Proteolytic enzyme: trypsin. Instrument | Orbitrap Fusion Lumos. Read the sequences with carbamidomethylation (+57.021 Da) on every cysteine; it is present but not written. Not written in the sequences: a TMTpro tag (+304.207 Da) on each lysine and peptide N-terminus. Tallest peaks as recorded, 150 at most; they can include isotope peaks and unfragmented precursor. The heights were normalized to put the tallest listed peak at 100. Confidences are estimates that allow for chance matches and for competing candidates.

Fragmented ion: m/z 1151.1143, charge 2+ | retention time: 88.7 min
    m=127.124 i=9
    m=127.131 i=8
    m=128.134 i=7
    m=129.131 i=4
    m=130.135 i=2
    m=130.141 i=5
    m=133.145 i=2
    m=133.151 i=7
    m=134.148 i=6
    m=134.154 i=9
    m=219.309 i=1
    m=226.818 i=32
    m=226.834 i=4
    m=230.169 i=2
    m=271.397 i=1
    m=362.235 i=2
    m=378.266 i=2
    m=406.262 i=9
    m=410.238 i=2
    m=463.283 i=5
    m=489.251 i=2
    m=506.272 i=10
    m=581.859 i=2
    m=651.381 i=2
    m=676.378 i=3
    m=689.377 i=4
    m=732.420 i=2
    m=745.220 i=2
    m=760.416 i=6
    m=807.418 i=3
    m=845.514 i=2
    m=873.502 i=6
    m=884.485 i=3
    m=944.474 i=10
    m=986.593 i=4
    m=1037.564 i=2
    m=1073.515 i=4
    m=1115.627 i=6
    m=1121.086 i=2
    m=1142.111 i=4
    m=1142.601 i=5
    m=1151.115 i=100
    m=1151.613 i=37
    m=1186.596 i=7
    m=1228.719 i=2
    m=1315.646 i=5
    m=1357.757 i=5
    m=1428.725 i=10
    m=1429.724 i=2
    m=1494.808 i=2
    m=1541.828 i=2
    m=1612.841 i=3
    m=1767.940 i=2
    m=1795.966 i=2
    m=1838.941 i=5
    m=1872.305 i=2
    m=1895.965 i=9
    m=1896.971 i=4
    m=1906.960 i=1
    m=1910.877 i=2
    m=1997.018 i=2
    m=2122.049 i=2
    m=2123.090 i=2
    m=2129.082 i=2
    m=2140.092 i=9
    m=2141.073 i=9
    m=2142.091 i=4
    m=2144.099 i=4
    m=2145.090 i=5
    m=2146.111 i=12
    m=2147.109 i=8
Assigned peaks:
506.272 → y4
676.378 → y6 +GL
807.418 → y7 +M
944.474 → y8 +H
1073.515 → y9 +E
1186.596 → y10 +L
1315.646 → y11 +E
1428.725 → y12 +L
1541.828 → y13 +I
1612.841 → y14 +A
1838.941 → y16 +PE
1895.965 → y17 +G
406.262 → b1 +T
463.283 → b2 +G
689.377 → b4 +PE
760.416 → b5 +A
873.502 → b6 +I
986.593 → b7 +L
1115.627 → b8 +E
1228.719 → b9 +L
1357.757 → b10 +E
1494.808 → b11 +H
1795.966 → b14 +MGL
489.251 → y4-NH3
378.266 → a1
732.420 → a5
1142.111 → precursor-H2O 2+
1151.115 → precursor 2+
127.124 → reporter
127.131 → reporter
128.134 → reporter
129.131 → reporter
130.135 → reporter
130.141 → reporter
133.145 → reporter
133.151 → reporter
134.148 → reporter
134.154 → reporter
1151.613 → precursor 2+ 13C
1429.724 → y12 13C
1896.971 → y17 13C
Best candidate: TGPEAILELEHMGLPFSR (firm)
Modified residues: only the fixed ones; Elemental formula: C97[13C]7H166N24[15N]2O30S; Theoretical neutral mass: 2300.2159 Da; Error: -0.8 ppm; Bond coverage: 12 of 17; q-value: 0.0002; Neutral mass: 2300.214 Da; Order not shown by the fragments: P3-E4, G13-L14, P15-R18